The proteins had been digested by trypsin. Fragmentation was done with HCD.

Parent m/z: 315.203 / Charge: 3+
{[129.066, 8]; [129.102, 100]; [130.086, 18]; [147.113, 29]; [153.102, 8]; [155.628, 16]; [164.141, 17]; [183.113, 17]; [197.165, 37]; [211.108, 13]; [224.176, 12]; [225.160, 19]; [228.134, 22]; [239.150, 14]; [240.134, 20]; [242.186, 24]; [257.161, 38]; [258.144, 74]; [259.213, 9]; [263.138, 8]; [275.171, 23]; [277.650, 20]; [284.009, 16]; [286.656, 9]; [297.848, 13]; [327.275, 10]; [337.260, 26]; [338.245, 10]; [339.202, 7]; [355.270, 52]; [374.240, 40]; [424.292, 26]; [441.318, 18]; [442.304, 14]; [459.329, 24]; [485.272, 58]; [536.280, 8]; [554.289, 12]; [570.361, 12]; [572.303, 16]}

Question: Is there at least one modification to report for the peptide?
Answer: None to report.

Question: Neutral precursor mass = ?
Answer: 942.587 Da, calculated as (m/z − 1.00728) × 3.

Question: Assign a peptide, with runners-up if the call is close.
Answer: KLISQVQK (99%)

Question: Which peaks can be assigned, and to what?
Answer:
y1 147.113
y2 275.171
y3 374.240
b2 242.186
b3 355.270
b4 442.304
b5 570.361
y1-H2O 129.102
y1-NH3 130.086
y2-H2O 257.161
y2-NH3 258.144
y4-NH3 485.272
y5-NH3 572.303
y5-NH3++ 286.656
b2-H2O 224.176
b2-NH3 225.160
b3-H2O 337.260
b3-NH3 338.245
b4-H2O 424.292
a3 327.275
QV internal 228.134

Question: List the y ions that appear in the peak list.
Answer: y1, y2 and y3.

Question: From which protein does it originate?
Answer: Condensin-2 complex subunit D3 (NCAPD3, P42695), residues 1187 to 1194.

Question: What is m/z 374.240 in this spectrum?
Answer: m/z 374.240 is labelled y3, which refers to the last 3 residues (VQK), charge 1+.